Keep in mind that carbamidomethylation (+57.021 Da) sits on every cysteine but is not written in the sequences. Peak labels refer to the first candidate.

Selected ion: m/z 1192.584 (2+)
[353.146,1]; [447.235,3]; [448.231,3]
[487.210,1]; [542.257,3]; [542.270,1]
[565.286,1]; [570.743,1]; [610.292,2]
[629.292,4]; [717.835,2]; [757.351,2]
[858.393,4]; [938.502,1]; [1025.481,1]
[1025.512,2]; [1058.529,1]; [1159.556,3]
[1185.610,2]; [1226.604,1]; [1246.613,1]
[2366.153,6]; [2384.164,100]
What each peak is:
m/z 447.235: y4
m/z 610.292: y5 +Y
m/z 1025.512: y9
m/z 542.257: b6
m/z 629.292: b7 +S
m/z 757.351: b8 +Q
m/z 858.393: b9 +T
m/z 1159.556: b12 +STL
m/z 1246.613: b13 +S
Likeliest peptide: NGVEAASQTSTLSLSQSLYTNGR, 0.90
Modified residues: none
Bonds covered: 9 of 22
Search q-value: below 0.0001
Source protein: Type I secretion outer membrane protein RsaFa (rsaFa, A0A0H3C731)
Residues: 92-114
Measured neutral mass: 2383.153 Da
Stretches of unproven order: N1-A6, S10-L12, S15-L18, T20-R23

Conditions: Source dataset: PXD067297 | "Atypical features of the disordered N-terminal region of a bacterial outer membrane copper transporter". The sample under study is from Caulobacter vibrioides NA1000. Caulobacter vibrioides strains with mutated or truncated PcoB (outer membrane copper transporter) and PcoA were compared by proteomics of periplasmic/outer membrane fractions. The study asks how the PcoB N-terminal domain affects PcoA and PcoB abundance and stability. Sample conditions: strain: NA1000; medium: PYE. The proteins had been digested by trypsin. Spectra were acquired on timsTOF Pro.